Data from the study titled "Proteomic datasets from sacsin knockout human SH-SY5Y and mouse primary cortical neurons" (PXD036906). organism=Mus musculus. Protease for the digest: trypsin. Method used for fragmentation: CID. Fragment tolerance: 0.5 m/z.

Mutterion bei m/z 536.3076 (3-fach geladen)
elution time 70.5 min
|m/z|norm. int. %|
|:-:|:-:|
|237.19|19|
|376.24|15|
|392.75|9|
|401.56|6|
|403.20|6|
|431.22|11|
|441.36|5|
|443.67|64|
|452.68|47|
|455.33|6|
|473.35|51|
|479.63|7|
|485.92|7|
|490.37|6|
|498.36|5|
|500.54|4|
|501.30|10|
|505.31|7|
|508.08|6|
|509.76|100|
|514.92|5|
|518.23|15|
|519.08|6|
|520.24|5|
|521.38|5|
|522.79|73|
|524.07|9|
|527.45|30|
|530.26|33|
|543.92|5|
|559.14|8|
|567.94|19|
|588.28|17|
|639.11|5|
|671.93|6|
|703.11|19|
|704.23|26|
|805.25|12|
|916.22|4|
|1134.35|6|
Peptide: (tmt)-DLFVTVDDPK(tmt)
Confidence: 99%
PTMs: a TMT 6/10/11-plex tag on the N-terminus and a TMT 6/10/11-plex tag on K10
Elemental formula: C68[13C]8H121N13[15N]2O22
Bonds covered: 6 of 9
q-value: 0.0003
Protein: Sorting nexin-30 (Snx30, Q8CE50)
Protein positions: 90-99
Taxon: Mus musculus
Precursor neutral mass: 1605.901 Da
Fragment matches: 473.35 [y2]; 452.68 [b6^2+ or y6^2+]; 530.26 [precursor-18^3+]; 704.23 [b4]; 567.94 [b8^2+]; 703.11 [y4]; 237.19 [y2^2+]; 588.28 [y3]; 376.24 [y1]; 805.25 [b5]; 501.30 [b7-18^2+]; 392.75 [y5-18^2+]; 403.20 [b5^2+]; 1134.35 [b8]; 455.33 [y2-18]; 401.56 [y5^2+]